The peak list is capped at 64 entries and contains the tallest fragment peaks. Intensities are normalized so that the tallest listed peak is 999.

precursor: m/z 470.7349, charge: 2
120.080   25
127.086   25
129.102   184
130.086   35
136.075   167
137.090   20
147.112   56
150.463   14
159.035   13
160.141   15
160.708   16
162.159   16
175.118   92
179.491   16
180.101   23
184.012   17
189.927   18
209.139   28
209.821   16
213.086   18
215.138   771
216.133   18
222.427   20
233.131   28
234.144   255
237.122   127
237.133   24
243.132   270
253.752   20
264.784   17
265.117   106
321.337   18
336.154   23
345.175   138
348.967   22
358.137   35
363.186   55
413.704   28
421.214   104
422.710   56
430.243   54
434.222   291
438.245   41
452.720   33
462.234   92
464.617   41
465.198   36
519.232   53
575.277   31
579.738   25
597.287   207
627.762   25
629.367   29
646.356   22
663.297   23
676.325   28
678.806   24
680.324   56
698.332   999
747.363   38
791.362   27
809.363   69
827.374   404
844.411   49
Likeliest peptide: LETYAESK, probability 99%
PTMs: none
Theoretical neutral mass: 939.4549 Da
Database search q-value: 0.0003
Neutral mass: 939.455 Da
Assignments:
129.102	y(1)-H2O
130.086	y(1)-NH3
136.075	imm(Y)
147.112	y(1)
215.138	a(2)
216.133	y(2)-H2O
234.144	y(2)
237.122	internal-TY-CO
243.132	b(2)
265.117	internal-TY
336.154	internal-TYA
345.175	y(3)-H2O
363.186	y(3)
434.222	y(4)
465.198	internal-ETYA
597.287	y(5)
680.324	y(6)-H2O
698.332	y(6)
809.363	y(7)-H2O
827.374	y(7)

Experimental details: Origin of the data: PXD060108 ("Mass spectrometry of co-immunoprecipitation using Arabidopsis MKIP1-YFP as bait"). Sample species: Arabidopsis thaliana. Experimental condition: strain: Col-0; extract: anti-YFP co-immunoprecipitate. Digestion: trypsin. The experiment used Q Exactive as its mass spectrometer. Charge deconvolution was applied to those fragments whose charge was readable.